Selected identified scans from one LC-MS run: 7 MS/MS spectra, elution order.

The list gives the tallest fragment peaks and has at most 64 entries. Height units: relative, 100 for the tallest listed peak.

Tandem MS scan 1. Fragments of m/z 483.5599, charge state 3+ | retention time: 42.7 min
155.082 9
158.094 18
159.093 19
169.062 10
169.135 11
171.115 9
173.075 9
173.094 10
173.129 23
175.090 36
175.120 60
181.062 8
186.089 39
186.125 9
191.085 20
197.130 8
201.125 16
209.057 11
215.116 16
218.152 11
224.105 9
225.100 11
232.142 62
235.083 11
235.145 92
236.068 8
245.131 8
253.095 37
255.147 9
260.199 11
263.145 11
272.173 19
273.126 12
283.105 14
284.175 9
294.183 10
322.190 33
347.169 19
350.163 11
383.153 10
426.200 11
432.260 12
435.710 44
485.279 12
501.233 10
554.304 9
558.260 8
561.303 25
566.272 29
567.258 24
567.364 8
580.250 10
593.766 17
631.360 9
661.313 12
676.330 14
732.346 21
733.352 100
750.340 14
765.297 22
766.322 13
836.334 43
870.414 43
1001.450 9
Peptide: YVANMHGDESIGR 99%
Mods: none | Bond coverage: 9 of 12
What each peak is:
* 158.094 = y1-NH3
* 171.115 = internal VA
* 173.129 = internal SI-CO
* 175.120 = y1
* 186.089 = internal AN
* 201.125 = internal SI
* 215.116 = y2-NH3
* 232.142 = y2
* 235.145 = a2
* 245.131 = b2-H2O
* 383.153 = internal NMH
* 432.260 = y4
* 435.710 = y8++
* 501.233 = y9++
* 561.303 = y5
* 593.766 = y11++
* 676.330 = y6
* 733.352 = y7
* 870.414 = y8
* 1001.450 = y9

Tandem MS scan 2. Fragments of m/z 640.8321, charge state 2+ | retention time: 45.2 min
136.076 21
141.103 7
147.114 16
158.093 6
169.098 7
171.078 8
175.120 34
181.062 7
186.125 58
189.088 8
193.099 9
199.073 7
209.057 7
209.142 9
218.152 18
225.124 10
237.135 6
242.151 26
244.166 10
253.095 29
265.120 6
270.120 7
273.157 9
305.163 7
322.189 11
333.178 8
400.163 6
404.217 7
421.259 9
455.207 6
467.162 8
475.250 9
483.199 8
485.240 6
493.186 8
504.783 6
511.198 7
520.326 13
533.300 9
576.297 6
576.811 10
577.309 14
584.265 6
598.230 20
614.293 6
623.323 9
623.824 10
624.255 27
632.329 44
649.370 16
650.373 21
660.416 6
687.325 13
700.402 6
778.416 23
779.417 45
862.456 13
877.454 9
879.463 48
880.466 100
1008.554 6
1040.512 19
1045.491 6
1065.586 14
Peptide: ESGKTEEVVFR 99%
Mods: none | Bond coverage: 7 of 10
What each peak is:
* 158.093 = y1-NH3
* 175.120 = y1
* 189.088 = a2
* 199.073 = b2-H2O
* 273.157 = internal SGK
* 305.163 = y2-NH3
* 322.189 = y2
* 421.259 = y3
* 485.240 = b5-H2O
* 520.326 = y4
* 649.370 = y5
* 778.416 = y6
* 879.463 = y7

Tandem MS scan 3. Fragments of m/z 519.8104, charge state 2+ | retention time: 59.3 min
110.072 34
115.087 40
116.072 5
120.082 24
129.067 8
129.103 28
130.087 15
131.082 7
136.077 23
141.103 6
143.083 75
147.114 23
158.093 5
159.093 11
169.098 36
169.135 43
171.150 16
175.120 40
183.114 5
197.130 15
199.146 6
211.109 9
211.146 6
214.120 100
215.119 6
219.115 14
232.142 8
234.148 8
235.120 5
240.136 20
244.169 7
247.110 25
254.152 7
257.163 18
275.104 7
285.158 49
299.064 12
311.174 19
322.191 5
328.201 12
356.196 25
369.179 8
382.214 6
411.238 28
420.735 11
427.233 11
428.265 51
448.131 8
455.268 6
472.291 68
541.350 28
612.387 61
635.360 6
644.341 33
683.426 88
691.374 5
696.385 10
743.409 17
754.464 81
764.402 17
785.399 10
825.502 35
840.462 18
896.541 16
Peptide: AAAAAAALPGVR 99%
Mods: none | Bond coverage: 8 of 11 | Species: Bombyx mori
What each peak is:
* 115.087 = a2
* 143.083 = b2
* 158.093 = y1-NH3
* 175.120 = y1
* 211.146 = internal LP
* 214.120 = b3
* 254.152 = internal PGV
* 257.163 = y2-NH3
* 285.158 = b4
* 328.201 = a5
* 356.196 = b5
* 411.238 = y4-NH3
* 427.233 = b6
* 428.265 = y4
* 541.350 = y5
* 612.387 = y6
* 683.426 = y7
* 754.464 = y8
* 825.502 = y9
* 896.541 = y10

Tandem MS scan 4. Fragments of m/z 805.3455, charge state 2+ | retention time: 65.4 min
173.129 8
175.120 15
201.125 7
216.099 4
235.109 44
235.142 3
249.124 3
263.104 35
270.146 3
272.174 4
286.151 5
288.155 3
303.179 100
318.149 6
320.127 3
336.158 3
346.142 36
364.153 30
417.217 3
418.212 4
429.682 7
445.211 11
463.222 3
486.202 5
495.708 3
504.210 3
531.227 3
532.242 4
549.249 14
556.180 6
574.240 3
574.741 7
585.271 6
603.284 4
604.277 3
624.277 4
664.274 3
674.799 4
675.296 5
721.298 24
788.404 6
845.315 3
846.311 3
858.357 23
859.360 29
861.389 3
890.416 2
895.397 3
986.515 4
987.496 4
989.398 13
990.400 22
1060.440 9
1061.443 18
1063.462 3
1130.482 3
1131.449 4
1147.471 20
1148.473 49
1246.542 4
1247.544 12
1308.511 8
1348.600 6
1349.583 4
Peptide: DFTVSAMHGDMDQR 99%
Mods: none | Bond coverage: 11 of 13 | Species: Bombyx mori
What each peak is:
* 173.129 = internal TV-CO
* 175.120 = y1
* 201.125 = internal TV
* 235.109 = a2
* 249.124 = internal FT
* 263.104 = b2
* 286.151 = y2-NH3
* 303.179 = y2
* 336.158 = a3
* 346.142 = b3-H2O
* 364.153 = b3
* 429.682 = y7++
* 445.211 = b4-H2O
* 463.222 = b4
* 486.202 = y8-H2O++
* 531.227 = b10++
* 532.242 = b5-H2O
* 549.249 = y4
* 574.240 = y10++
* 603.284 = b6-H2O
* 664.274 = y5
* 721.298 = y6
* 858.357 = y7
* 989.398 = y8
* 1060.440 = y9
* 1061.443 = b10
* 1147.471 = y10
* 1246.542 = y11

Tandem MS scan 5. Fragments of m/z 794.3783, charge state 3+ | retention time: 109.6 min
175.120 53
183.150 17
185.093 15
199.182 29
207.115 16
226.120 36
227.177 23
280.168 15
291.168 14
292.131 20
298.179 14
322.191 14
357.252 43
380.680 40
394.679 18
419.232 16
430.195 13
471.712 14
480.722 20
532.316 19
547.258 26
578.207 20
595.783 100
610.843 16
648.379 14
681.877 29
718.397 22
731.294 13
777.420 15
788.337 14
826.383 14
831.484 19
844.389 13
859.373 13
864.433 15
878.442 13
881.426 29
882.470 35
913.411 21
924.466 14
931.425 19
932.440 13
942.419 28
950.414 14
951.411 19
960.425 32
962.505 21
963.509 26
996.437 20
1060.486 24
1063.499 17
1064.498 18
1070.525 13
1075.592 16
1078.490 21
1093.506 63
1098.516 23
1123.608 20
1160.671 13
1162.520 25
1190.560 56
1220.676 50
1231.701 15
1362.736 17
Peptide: FETEHSISFIPPDGEFELMR 90%
Mods: none | Bond coverage: 7 of 19 | Species: Bombyx mori
What each peak is:
* 175.120 = y1
* 547.258 = y9++
* 595.783 = y10++
* 826.383 = b7-H2O
* 844.389 = b7
* 881.426 = y7
* 913.411 = b8-H2O
* 931.425 = b8
* 1060.486 = b9-H2O
* 1078.490 = b9
* 1093.506 = y9
* 1190.560 = y10

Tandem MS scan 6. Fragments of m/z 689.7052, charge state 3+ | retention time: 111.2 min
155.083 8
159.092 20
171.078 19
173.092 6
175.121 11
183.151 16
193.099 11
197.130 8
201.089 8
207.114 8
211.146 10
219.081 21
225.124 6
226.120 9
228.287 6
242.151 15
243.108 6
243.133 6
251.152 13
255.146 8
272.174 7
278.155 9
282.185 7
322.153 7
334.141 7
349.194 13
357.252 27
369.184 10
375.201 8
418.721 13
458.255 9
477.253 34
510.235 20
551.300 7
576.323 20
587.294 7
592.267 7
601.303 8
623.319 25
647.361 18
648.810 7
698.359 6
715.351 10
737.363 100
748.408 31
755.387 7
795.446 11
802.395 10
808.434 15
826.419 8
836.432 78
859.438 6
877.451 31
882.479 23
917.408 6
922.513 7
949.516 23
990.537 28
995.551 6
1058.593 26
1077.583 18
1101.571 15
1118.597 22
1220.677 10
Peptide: HLSDGINVIQLETAVGAAMK 99%
Mods: none | Bond coverage: 14 of 19
What each peak is:
* 155.083 = internal TA-H2O
* 173.092 = internal TA
* 242.151 = internal IQ
* 251.152 = b2
* 278.155 = y2
* 349.194 = y3
* 369.184 = b7++
* 418.721 = b8++
* 477.253 = y5
* 510.235 = b5
* 576.323 = y6
* 623.319 = b6
* 647.361 = y7
* 737.363 = b7
* 748.408 = y8
* 808.434 = a8
* 836.432 = b8
* 859.438 = y9-H2O
* 877.451 = y9
* 949.516 = b9
* 990.537 = y10
* 1077.583 = b10
* 1101.571 = y11-NH3
* 1118.597 = y11
Likely interfering peptide: DMPIATM(+15.99)APGALSFYQPLK, 3+, precursor 689.69. Ions: y3 357.252, y6 795.446, y7 882.479, y11 1220.677

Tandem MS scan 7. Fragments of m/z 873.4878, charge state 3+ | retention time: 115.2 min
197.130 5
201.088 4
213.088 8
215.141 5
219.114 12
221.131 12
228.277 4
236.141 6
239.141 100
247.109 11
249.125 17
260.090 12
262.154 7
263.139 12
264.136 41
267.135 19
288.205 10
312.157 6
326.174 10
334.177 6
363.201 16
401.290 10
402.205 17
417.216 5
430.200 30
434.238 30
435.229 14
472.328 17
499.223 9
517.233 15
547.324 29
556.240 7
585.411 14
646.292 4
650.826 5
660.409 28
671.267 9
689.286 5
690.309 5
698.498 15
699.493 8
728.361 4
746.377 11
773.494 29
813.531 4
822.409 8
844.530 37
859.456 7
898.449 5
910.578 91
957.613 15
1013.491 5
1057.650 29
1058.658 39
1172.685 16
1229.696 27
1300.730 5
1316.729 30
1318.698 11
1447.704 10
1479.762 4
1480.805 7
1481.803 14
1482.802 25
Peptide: IGYTPDVLTDATAELTLALLLATSR 99%
Mods: none | Bond coverage: 14 of 24 | Species: Bombyx mori
What each peak is:
* 262.154 = y2
* 312.157 = internal PDV
* 334.177 = b3
* 363.201 = y3
* 417.216 = b4-H2O
* 434.238 = y4
* 435.229 = b4
* 547.324 = y5
* 660.409 = y6
* 728.361 = b7-H2O
* 746.377 = b7
* 773.494 = y7
* 844.530 = y8
* 859.456 = b8
* 957.613 = y9
* 1058.658 = y10
* 1447.704 = b14

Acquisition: Organism(s): Bombyx mori. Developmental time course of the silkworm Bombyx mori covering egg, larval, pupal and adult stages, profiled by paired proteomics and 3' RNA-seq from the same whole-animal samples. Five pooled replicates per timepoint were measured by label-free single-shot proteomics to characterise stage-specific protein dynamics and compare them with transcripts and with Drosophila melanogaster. Experimental condition: material: whole animal; time: egg, freshly laid (white); stage: egg. The digesting enzyme was trypsin. Recorded with HCD fragmentation (instrument: Orbitrap Exploris 480).